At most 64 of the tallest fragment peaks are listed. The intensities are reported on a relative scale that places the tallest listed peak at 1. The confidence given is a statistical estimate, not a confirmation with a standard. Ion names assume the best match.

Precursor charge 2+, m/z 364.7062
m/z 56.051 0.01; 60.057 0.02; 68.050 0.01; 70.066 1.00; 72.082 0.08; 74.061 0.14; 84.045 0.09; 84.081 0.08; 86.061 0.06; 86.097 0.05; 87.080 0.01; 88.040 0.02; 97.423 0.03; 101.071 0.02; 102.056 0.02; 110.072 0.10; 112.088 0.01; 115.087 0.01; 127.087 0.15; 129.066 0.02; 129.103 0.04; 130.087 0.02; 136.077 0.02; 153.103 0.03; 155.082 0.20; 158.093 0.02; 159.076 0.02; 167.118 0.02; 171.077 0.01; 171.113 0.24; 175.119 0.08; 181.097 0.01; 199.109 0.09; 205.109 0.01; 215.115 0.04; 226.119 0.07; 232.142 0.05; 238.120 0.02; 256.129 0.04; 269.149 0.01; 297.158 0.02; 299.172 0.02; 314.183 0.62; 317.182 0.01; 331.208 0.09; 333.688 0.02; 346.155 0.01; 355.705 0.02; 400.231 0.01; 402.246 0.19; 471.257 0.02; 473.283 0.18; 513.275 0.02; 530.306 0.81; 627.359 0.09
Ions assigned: 175.119 y1 +R; 232.142 y2 +G; 331.208 y3 +V; 402.246 y4 +A; 473.283 y5 +A; 530.306 y6 +G; 627.359 y7 +P; 314.183 y7^2+; 199.109 b2 +TP; 256.129 b3 +G; 158.093 y1-NH3; 215.115 y2-NH3; 513.275 y6-NH3; 181.097 b2-H2O; 238.120 b3-H2O; 74.061 a1; 171.113 a2; 355.705 prec-H2O^2+; 101.071 internal-GA-CO; 127.087 internal-PG-CO; 129.066 internal-GA; 155.082 internal-PG; 226.119 internal-PGA; 297.158 internal-PGAA; 299.172 internal-GAAV; 70.066 imm P; 72.082 imm V; 112.088 imm R-NH3
Sequences that fit: {"TPGAAVGR": 0.99}
Calculated monoisotopic mass: 727.3977 Da
Error: +0.2 ppm
Bonds covered: 7 of 7
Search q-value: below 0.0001
From protein: Filamin-binding LIM protein 1 (Fblim1, Q71FD7)
Precursor neutral mass: 727.398 Da

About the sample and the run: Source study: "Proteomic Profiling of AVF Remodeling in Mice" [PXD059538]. The sample was prepared from Mus musculus. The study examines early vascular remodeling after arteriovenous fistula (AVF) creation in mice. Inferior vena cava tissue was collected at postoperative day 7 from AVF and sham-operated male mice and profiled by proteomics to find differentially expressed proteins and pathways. Experimental condition: material: inferior vena cava tissue; time: postoperative day 7. Proteins were cut into peptides with trypsin. The instrument in this experiment was Q Exactive HF.